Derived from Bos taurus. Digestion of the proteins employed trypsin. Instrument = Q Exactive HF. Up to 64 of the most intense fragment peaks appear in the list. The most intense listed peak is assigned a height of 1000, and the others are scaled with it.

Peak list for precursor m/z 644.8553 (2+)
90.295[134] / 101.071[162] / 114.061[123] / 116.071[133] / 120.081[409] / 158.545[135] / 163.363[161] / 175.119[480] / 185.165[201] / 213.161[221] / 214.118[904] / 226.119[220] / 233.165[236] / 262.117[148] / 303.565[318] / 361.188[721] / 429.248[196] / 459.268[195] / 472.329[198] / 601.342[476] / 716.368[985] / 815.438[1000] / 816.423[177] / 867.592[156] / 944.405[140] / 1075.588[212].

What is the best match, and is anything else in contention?
VNFLVN[Deamidated]AAGINR [0.99]

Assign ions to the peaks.
815.438 [y_8]; 716.368 [y_7]; 214.118 [b_2]; 361.188 [b_3]; 175.119 [y_1]; 601.342 [y_6]; 120.081 [imm F]; 213.161 [int. LV]; 1075.588 [y_10]; 185.165 [int. LV-CO]; 459.268 [y_4]; 262.117 [int. NF]